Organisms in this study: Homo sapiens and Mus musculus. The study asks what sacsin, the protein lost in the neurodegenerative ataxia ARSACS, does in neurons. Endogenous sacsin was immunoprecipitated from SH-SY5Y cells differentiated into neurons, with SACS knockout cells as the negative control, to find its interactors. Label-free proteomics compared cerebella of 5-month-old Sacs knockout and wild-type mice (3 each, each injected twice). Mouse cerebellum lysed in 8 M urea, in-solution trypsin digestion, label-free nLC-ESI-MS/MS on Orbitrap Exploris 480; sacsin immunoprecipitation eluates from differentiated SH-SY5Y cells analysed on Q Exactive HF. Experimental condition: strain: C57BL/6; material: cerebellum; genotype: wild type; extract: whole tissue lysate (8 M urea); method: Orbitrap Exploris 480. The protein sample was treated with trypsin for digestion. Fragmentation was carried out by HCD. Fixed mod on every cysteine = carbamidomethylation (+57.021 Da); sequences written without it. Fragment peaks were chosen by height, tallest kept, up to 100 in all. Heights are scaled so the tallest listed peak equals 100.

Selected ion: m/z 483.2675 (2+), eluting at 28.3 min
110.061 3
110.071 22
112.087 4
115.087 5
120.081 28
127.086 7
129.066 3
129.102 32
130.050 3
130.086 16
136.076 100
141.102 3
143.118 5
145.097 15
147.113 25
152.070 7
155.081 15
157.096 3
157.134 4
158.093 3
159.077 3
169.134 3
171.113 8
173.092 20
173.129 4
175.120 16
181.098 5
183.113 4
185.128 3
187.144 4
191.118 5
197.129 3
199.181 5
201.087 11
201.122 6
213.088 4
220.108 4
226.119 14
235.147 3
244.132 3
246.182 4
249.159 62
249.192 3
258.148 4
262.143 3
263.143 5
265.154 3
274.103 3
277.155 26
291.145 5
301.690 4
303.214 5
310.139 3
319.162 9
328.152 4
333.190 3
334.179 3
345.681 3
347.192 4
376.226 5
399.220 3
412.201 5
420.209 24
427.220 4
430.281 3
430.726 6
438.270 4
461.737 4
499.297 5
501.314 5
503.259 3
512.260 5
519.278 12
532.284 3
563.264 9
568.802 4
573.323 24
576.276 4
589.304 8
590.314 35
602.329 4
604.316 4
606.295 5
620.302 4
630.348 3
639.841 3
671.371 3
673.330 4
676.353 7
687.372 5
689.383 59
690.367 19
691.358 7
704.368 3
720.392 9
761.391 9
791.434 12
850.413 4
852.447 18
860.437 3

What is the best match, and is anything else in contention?
  LYVAVTGDK (99%)

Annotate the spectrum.
129.102 (y1-H2O+), 130.086 (y1-NH3+), 136.076 (imm. Y), 143.118 (internal VA-CO), 147.113 (y1+), 159.077 (internal TG), 171.113 (internal VA), 173.129 (internal VT-CO), 183.113 (internal VT-H2O), 201.122 (internal VT), 244.132 (y2-H2O+), 249.159 (a2+), 262.143 (y2+), 274.103 (internal TGD), 277.155 (b2+), 319.162 (y3+), 334.179 (internal YVA), 376.226 (b3+), 420.209 (y4+), 519.278 (y5+), 590.314 (y6+), 671.371 (y7-H2O+), 689.383 (y7+), 852.447 (y8+)